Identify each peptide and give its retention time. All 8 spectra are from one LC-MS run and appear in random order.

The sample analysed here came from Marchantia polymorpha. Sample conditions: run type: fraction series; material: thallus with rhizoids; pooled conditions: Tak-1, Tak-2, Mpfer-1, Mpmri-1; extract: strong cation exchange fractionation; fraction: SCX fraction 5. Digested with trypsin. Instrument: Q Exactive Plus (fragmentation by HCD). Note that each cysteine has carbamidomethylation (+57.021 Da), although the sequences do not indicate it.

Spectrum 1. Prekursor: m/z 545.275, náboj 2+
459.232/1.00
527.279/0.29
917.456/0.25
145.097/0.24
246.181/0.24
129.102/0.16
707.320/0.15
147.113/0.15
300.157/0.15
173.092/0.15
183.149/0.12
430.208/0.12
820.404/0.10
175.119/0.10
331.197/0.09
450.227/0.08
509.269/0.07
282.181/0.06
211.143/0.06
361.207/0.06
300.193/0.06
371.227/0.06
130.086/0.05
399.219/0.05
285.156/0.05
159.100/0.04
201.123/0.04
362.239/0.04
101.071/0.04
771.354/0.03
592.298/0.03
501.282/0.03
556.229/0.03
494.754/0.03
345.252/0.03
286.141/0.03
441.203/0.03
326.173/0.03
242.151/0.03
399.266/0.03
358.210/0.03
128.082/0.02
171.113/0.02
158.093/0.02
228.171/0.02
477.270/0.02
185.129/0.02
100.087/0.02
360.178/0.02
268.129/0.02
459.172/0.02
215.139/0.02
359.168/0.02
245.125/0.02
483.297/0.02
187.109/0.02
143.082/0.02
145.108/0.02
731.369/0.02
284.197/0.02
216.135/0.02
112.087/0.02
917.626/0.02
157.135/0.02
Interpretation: TAPLDDDSKK (confidence 0.99)
Fragment ions: y1-H2O (129.102), y1-NH3 (130.086), a2 (145.097), y1 (147.113), b2 (173.092), PL-CO internal (183.149), PL internal (211.143), SK internal (216.135), a3 (242.151), APL internal (282.181), PLD internal (326.173), y3 (362.239), y8-H2O^2+ (450.227), LDDD internal (459.172), y8^2+ (459.232), y4 (477.270), y9^2+ (494.754), y5 (592.298), y6 (707.320), y7 (820.404), y8 (917.456)
Recorded at 8.8 min

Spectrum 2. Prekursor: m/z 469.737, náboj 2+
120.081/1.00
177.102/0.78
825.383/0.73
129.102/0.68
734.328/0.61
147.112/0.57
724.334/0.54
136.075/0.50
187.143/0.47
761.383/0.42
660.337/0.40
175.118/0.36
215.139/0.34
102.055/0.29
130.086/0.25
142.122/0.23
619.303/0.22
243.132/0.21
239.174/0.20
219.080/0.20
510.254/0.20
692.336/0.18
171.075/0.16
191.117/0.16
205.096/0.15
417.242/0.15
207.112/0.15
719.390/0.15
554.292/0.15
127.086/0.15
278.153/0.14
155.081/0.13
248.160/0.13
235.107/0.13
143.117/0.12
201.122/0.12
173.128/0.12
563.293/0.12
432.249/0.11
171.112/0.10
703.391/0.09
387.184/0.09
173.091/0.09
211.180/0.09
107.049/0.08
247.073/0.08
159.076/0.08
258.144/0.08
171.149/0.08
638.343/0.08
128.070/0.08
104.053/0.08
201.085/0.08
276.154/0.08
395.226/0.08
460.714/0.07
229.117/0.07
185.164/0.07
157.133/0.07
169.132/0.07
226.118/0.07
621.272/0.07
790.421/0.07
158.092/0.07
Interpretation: ITGM(ox)ELMK (confidence 0.95)
Fragment ions: immonium E (102.055), immonium M (104.053), y1-H2O (129.102), y1-NH3 (130.086), y1 (147.112), a2 (187.143), b2 (215.139), y2 (278.153), y6-CH4SO (660.337), y6 (724.334), y7-CH4SO (761.383), y7 (825.383)
Recorded at 38.1 min

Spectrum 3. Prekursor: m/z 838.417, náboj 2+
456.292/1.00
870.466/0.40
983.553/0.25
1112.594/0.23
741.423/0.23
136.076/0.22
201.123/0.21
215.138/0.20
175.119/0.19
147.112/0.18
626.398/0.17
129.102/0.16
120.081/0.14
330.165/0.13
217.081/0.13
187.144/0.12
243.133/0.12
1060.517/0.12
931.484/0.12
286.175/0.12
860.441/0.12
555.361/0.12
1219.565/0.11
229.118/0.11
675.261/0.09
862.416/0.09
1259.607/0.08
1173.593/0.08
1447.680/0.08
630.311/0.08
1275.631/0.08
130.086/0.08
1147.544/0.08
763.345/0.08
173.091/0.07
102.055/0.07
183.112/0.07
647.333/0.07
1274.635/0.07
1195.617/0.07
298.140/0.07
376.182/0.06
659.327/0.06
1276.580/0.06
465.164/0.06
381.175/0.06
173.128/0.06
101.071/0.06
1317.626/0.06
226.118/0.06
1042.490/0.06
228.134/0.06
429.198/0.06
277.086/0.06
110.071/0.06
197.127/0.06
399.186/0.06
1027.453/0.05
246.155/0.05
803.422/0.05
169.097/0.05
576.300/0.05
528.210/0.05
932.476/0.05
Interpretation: EVSTM(ox)ELEDAVPLAR (confidence 0.99)
Fragment ions: a1 (102.055), y1 (175.119), VP internal (197.127), a2 (201.123), EL-CO internal (215.138), b2 (229.118), EL internal (243.133), y2 (246.155), M(ox)E internal (277.086), b3-H2O (298.140), b4-H2O (399.186), LEDA internal (429.198), y4 (456.292), STM(ox)E internal (465.164), y5 (555.361), y6 (626.398), b6-H2O (675.261), y7 (741.423), y8 (870.466), y9 (983.553), y10 (1112.594)
Recorded at 79.6 min

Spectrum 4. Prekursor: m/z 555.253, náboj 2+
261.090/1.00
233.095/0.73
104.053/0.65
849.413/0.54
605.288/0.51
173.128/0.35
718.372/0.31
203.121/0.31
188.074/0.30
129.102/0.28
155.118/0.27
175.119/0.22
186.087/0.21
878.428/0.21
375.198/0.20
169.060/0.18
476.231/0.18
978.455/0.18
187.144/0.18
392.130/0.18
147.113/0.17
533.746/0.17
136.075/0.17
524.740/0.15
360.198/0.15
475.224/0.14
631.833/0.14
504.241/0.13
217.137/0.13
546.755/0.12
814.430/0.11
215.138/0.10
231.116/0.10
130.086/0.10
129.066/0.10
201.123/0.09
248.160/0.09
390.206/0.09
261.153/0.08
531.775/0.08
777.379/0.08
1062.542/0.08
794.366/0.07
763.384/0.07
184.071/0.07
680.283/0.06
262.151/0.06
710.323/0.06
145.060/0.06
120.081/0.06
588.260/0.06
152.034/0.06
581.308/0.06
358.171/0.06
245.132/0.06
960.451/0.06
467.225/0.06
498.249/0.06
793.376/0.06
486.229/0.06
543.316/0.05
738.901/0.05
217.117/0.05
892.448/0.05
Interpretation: MEMLTENNK (confidence 0.99)
Fragment ions: immonium M (104.053), y1-H2O (129.102), y1-NH3 (130.086), y1 (147.113), LT-CO internal (187.144), LT internal (215.138), ML-CO internal (217.137), a2 (233.095), ML internal (245.132), b2 (261.090), y2 (261.153), y3-NH3 (358.171), y3 (375.198), b3 (392.130), EMLT internal (475.224), y4-H2O (486.229), y4 (504.241), y5 (605.288), y6 (718.372), y7 (849.413), y8-H2O (960.451), y8 (978.455)
Recorded at 35.2 min

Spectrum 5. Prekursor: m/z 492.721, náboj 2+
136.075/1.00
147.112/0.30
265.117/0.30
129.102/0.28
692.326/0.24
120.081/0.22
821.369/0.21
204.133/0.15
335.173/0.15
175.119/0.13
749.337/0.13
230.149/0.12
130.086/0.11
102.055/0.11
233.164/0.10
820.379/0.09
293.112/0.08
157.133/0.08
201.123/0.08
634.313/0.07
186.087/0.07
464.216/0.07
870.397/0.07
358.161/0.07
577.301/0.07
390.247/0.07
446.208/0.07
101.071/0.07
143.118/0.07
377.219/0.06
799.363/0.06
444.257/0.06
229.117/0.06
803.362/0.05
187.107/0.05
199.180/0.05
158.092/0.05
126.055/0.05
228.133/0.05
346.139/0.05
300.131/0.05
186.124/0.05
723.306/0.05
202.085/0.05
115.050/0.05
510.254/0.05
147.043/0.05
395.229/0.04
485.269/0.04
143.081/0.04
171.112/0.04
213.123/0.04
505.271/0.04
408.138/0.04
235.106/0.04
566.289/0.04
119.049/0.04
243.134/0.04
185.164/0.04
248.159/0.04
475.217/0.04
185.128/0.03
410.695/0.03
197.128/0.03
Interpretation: YEDLEMGK (confidence 0.99)
Fragment ions: immonium E (102.055), y1-H2O (129.102), y1-NH3 (130.086), immonium Y (136.075), y1 (147.112), y2-H2O (186.124), y2-NH3 (187.107), DL-CO internal (201.123), y2 (204.133), DL internal (229.117), LE internal (243.134), a2 (265.117), b2 (293.112), y3 (335.173), EDL internal (358.161), b3 (408.138), y4-H2O (446.208), y4 (464.216), y5 (577.301), y6 (692.326), y7-H2O (803.362), y7 (821.369)
Probable co-eluting peptide: QDLINAADEDSKR (3+, m/z 492.24): y1 (175.119), y3 (390.247), y4 (505.271), y5 (634.313), y6 (749.337), y7 (820.379)
Recorded at 38.1 min

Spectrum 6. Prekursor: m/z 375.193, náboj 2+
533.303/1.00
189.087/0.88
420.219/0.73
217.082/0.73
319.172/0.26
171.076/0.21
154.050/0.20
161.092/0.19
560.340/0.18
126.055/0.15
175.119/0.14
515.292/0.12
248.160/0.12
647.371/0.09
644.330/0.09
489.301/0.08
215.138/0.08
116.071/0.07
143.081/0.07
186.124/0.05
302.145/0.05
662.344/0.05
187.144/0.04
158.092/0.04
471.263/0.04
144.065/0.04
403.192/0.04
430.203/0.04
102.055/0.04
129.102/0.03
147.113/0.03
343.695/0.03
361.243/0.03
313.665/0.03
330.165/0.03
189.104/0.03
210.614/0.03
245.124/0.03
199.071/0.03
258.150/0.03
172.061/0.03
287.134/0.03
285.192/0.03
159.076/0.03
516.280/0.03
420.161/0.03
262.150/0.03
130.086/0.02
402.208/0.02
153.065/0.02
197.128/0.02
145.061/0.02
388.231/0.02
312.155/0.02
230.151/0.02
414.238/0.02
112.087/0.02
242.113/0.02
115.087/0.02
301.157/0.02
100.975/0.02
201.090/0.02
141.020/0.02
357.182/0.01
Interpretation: SELTGSR (confidence 0.99)
Fragment ions: immonium E (102.055), immonium R-NH3 (112.087), GS internal (145.061), y1-NH3 (158.092), TG internal (159.076), y1 (175.119), LT-CO internal (187.144), a2 (189.087), LT-H2O internal (197.128), b2-H2O (199.071), y4^2+ (210.614), LT internal (215.138), b2 (217.082), y2-NH3 (245.124), y5-H2O^2+ (258.150), y2 (262.150), y3-H2O (301.157), y3-NH3 (302.145), b3-H2O (312.155), y3 (319.172), b3 (330.165), y4-H2O (402.208), y4-NH3 (403.192), y4 (420.219), y5-H2O (515.292), y5-NH3 (516.280), y5 (533.303), y6-H2O (644.330), y6 (662.344)
Recorded at 7.1 min

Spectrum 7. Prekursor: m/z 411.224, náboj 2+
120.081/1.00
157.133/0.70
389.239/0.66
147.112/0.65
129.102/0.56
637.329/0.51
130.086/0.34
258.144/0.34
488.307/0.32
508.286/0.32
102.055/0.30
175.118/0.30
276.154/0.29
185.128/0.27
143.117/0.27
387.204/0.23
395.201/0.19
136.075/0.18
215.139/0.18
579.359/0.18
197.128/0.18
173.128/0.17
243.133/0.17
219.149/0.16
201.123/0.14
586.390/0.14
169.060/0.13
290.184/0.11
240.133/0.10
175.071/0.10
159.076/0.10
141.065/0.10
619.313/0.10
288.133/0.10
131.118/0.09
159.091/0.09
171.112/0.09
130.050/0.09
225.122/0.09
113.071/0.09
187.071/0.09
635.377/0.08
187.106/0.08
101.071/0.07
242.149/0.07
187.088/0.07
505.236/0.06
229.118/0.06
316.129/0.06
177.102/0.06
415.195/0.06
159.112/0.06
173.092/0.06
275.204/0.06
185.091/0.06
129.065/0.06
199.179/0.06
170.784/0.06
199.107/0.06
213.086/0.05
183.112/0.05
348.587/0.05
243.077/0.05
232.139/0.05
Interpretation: EGFVLEK (confidence 0.99)
Fragment ions: a1 (102.055), immonium F (120.081), y1-H2O (129.102), y1-NH3 (130.086), y1 (147.112), a2 (159.076), b2-H2O (169.060), b2 (187.071), y2-H2O (258.144), y2 (276.154), b3-H2O (316.129), y3 (389.239), b4-H2O (415.195), y4 (488.307), y5 (635.377)
Recorded at 46.1 min

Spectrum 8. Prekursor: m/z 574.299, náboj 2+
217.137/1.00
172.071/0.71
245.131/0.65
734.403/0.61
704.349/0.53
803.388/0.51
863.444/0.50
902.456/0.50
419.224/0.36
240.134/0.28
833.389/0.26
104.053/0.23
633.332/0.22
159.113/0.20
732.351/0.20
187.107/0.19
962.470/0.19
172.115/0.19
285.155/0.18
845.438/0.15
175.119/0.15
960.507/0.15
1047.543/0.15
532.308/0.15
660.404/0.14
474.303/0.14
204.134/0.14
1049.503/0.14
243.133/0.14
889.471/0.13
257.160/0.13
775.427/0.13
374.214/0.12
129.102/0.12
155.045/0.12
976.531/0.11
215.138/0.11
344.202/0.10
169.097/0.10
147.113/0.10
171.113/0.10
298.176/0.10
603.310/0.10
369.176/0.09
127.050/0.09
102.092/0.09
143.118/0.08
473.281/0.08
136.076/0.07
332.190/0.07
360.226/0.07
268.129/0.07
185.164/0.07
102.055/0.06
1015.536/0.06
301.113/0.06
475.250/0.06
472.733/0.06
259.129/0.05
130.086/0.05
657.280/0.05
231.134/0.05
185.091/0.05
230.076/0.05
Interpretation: GNIETTISQGK (confidence 0.99)
Fragment ions: immonium E (102.055), y1-H2O (129.102), y1-NH3 (130.086), y1 (147.113), b2-NH3 (155.045), b2 (172.071), y2-NH3 (187.107), y2 (204.134), a3 (257.160), b3-NH3 (268.129), b3 (285.155), y3 (332.190), y4 (419.224), y5 (532.308), y7 (734.403), y8-H2O (845.438), y8 (863.444), y9 (976.531)
Recorded at 37.7 min